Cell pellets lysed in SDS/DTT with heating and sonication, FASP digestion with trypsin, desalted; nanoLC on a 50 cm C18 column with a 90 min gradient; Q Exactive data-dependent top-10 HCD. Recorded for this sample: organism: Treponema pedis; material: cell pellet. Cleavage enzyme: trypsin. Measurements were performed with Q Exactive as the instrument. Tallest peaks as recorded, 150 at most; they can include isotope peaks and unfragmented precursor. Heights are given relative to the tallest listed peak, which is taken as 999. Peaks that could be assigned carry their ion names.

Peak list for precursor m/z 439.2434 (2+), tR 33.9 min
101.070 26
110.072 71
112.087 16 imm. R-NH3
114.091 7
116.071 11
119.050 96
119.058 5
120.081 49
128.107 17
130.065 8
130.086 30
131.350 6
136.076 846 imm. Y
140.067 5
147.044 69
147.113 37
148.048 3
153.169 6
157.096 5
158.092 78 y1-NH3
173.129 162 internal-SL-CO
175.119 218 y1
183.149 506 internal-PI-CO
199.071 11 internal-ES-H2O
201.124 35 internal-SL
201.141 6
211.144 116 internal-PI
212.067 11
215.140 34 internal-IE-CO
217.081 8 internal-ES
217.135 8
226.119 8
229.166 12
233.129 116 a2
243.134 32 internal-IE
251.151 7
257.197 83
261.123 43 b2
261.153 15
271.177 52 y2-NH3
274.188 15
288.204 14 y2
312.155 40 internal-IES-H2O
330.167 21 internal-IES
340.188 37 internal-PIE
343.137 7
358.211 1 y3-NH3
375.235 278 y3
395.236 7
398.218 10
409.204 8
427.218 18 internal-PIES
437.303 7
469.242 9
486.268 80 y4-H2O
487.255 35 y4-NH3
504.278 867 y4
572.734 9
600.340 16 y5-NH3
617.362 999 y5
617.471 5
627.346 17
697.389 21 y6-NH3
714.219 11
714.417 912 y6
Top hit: YPIESLR - confident
PTMs: none
Elemental formula: C40H64N10O12
Calculated monoisotopic mass: 876.4705 Da
Mass error: +2.0 ppm
Bond coverage: 6 of 6
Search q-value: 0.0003
Measured neutral mass: 876.472 Da
Order taken from the database: none